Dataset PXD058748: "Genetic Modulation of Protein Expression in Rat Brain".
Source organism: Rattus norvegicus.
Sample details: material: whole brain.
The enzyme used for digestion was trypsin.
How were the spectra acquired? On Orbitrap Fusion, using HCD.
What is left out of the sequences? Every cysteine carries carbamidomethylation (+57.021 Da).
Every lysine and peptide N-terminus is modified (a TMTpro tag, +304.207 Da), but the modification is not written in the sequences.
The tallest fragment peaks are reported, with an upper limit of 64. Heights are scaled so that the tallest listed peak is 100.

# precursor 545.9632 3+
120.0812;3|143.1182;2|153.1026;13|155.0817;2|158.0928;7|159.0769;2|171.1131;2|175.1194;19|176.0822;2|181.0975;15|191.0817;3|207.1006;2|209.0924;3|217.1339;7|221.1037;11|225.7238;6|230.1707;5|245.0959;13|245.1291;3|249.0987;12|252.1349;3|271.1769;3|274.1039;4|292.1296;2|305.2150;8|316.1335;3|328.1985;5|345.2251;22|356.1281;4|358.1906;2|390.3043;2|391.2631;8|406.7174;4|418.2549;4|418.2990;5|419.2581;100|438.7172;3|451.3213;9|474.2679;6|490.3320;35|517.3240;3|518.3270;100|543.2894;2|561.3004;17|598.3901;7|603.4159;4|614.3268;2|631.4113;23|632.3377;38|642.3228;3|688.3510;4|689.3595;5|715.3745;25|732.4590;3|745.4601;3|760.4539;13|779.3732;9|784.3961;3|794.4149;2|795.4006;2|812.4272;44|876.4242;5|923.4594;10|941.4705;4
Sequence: NVIEPM[+15.9949]ASEGLR
Probability correct: 99%
Not ruled out: nothing close
Modified residues: oxidation on M6
Elemental formula: C63[13C]7H119N17[15N]2O23S
Calculated monoisotopic mass: 1634.8622 Da
Error: +3.4 ppm
Measured neutral mass: 1634.868 Da
Order taken from the database: G10-L11
Fragment assignments:
120.0812;3 [unknown]|143.1182;2 [GL-CO internal]|153.1026;13 [unknown]|155.0817;2 [unknown]|158.0928;7 [y1-NH3]|159.0769;2 [AS internal]|171.1131;2 [GL internal]|175.1194;19 [y1]|176.0822;2 [unknown]|181.0975;15 [unknown]|191.0817;3 [unknown]|207.1006;2 [unknown]|209.0924;3 [unknown]|217.1339;7 [unknown]|221.1037;11 [unknown]|225.7238;6 [unknown]|230.1707;5 [unknown]|245.0959;13 [PM[+15.9949] internal]|245.1291;3 [unknown]|249.0987;12 [unknown]|252.1349;3 [unknown]|271.1769;3 [y2-NH3]|274.1039;4 [SEG internal]|292.1296;2 [unknown]|305.2150;8 [intact tag]|316.1335;3 [PM[+15.9949]A internal]|328.1985;5 [y3-NH3]|345.2251;22 [y3]|356.1281;4 [unknown]|358.1906;2 [unknown]|390.3043;2 [unknown]|391.2631;8 [a1]|406.7174;4 [y8-CH4SO++]|418.2549;4 [unknown]|418.2990;5 [unknown]|419.2581;100 [b1]|438.7172;3 [y8++]|451.3213;9 [unknown]|474.2679;6 [y4]|490.3320;35 [a2]|517.3240;3 [unknown]|518.3270;100 [b2]|543.2894;2 [y5-H2O]|561.3004;17 [y5]|598.3901;7 [unknown]|603.4159;4 [a3]|614.3268;2 [y6-H2O]|631.4113;23 [b3]|632.3377;38 [y6]|642.3228;3 [unknown]|688.3510;4 [unknown]|689.3595;5 [unknown]|715.3745;25 [y7-CH4SO]|732.4590;3 [a4]|745.4601;3 [unknown]|760.4539;13 [b4]|779.3732;9 [y7]|784.3961;3 [unknown]|794.4149;2 [unknown]|795.4006;2 [unknown]|812.4272;44 [y8-CH4SO]|876.4242;5 [y8]|923.4594;10 [unknown]|941.4705;4 [y9-CH4SO]